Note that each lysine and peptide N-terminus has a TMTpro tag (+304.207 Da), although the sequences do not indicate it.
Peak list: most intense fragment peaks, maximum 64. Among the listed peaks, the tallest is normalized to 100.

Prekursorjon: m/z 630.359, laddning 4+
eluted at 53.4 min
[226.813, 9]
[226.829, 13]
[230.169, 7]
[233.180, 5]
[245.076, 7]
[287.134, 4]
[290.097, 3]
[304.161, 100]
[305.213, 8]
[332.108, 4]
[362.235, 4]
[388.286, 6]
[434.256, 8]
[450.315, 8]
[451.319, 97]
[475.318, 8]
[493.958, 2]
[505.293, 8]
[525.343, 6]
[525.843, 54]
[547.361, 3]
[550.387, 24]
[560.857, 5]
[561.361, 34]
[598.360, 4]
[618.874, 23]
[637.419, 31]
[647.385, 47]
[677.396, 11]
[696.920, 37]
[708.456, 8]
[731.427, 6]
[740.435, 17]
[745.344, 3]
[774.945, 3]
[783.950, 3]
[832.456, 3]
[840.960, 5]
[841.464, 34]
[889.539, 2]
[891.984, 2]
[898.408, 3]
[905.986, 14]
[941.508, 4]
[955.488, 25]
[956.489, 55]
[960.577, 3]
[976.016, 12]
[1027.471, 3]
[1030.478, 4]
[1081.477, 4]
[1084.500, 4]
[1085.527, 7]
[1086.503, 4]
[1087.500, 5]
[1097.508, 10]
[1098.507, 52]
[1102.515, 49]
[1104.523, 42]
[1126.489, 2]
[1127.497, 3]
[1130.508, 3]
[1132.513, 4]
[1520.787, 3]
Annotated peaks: 451.319 -> y1 +K, 550.387 -> y2 +V, 637.419 -> y3 +S, 708.456 -> y4 +A, 434.256 -> b1 +E, 505.293 -> b2 +A, 525.843 -> b4++ +LK, 561.361 -> b5++ +A, 618.874 -> b6++ +N(+0.98), 647.385 -> b7++ +G, 696.920 -> b8++ +V, 740.435 -> b9++ +S, 783.950 -> b10++ +S, 841.464 -> b11++ +D, 905.986 -> b12++ +E, 941.508 -> b13++ +A, 731.427 -> b9-H2O++, 774.945 -> b10-H2O++, 832.456 -> b11-H2O++, 976.016 -> b14-H2O++, 245.076 -> DE internal, 290.097 -> SSD internal, 332.108 -> SDE internal, 305.213 -> whole tag
Candidates:
1. EALKAN(+0.98)GVSSDEASVK: 99%
Chemical formula: C90[13C]21H187N21[15N]6O37 | Share of listed intensity explained: 50% | Protein match: Chalcone isomerase domain-containing protein (Bd1761, Q6MM80) | Residues: 140-155 | Organism: Bdellovibrio bacteriovorus | Residues the ladder does not order: L3-K4

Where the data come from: The protease here was trypsin. Spectrometer: Orbitrap Fusion Lumos.